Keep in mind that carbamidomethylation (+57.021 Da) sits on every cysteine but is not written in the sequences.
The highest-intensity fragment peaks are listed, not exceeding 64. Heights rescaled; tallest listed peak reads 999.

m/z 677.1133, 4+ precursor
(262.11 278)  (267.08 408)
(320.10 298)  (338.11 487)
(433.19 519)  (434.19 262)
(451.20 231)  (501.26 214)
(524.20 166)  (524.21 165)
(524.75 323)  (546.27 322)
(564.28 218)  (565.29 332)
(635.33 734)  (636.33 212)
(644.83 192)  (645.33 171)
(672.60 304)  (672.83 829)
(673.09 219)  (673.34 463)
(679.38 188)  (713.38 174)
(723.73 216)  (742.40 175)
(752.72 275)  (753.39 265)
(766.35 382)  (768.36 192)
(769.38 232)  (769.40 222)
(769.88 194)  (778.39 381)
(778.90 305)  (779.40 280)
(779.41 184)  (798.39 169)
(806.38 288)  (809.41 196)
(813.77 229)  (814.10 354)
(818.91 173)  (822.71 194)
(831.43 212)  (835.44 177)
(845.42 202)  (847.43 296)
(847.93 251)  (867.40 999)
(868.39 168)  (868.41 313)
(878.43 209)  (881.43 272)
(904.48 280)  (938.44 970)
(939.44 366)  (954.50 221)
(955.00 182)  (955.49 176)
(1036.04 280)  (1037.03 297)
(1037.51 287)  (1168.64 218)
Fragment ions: y2 +DK = 262.11; y4 +FD = 524.20; y6 +NK = 766.35; y7 +T = 867.40; y8 +A = 938.44; y9 +V = 1037.51; y14++ = 818.91; y15++ +G = 847.43; y15+++ = 565.29; y16++ +L = 904.48; y17++ +T = 954.50; y18++ +Y = 1036.04; y20+++ +LA = 752.72; y22+++ +AL = 814.10; b2 +EH = 267.08; b3 +A = 338.11; b4 +L = 451.20; b5 +L = 564.28; b6 +A = 635.33; b7 +Y = 798.39; b11 = 1168.64; b13++ +KQ = 713.38; b14++ +M = 778.39; b15++ +I = 835.44; b3-H2O = 320.10; b8-H2O = 881.43; b4-H2O or b12+++ = 433.19; b5-H2O or y14+++ = 546.27; y13++ or b14-H2O++ = 769.38; precursor-H2O++++ = 672.83; b6 13C = 636.33; y7 13C = 868.39; y8 13C = 939.44
ID: EHALLAYTLGVKQMIVATNKFDDK 99%
Elemental formula: C122H197N31O36S
Error: -0.6 ppm
Explained intensity: 62%
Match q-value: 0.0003
Observed mass: 2704.424 Da

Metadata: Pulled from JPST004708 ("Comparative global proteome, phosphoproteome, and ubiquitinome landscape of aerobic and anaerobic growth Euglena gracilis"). Sample from Euglena gracilis. Recorded for this sample: strain: NIES-48; material: cells; treatment: aerobic; medium: nitrogen-free modified Cramer-Myers medium pH 3.5; extract: K-epsilon-GG ubiquitin remnant peptide enrichment; method: timsTOF HT, 60 min gradient, DDA. Protease: trypsin. MS2 resolution: low (0.5 m/z tolerance).